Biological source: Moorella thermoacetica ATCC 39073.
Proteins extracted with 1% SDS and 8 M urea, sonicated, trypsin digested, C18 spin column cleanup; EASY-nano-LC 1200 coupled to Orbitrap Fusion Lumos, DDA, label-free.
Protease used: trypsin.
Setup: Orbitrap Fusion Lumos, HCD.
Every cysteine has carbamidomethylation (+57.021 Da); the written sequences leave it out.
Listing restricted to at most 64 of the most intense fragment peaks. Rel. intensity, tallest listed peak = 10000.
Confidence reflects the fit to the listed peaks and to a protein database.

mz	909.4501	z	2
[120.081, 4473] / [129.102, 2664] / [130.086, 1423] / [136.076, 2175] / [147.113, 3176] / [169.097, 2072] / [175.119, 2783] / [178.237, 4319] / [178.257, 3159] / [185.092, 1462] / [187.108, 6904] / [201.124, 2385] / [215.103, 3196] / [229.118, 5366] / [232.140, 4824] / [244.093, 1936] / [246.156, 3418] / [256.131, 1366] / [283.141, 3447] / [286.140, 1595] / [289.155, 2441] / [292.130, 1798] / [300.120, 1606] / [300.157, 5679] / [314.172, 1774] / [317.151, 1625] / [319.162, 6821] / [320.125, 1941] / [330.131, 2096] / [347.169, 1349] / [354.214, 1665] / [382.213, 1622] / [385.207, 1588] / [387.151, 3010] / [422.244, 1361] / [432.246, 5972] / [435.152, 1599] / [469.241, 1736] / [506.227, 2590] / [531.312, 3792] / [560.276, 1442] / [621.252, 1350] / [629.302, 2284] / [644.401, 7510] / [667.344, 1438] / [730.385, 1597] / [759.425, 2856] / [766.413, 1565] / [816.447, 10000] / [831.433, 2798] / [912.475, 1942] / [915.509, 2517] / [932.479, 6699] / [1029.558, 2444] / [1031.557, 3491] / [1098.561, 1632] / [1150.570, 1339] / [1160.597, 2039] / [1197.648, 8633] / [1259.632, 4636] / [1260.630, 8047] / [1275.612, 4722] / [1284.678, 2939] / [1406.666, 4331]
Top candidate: DVDGFSPANVGN[Deamidated]LVIGDK (confidence 0.99)
Modifications: deamidation on N12 | Molecular formula: C79H124N20O29 | Error: +0.7 ppm | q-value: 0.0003 | From protein: Bifunctional protein FolD (folD, Q2RIB4) | Residues: 118-135 | Protein's organism: Moorella thermoacetica | Precursor neutral mass: 1816.886 Da
Labelled peaks:
120.081  immonium F
129.102  y1-H2O
130.086  y1-NH3
147.113  y1
187.108  a2
215.103  b2
256.131  internal SPA
283.141  internal PAN
286.140  internal GN[Deamidated]L
292.130  internal GFS
319.162  y3
320.125  internal DGF
330.131  b3
385.207  internal VGN[Deamidated]L
387.151  b4
432.246  y4
531.312  y5
621.252  b6
644.401  y6
759.425  y7
816.447  y8
915.509  y9
1029.558  y10
1197.648  y12
1284.678  y13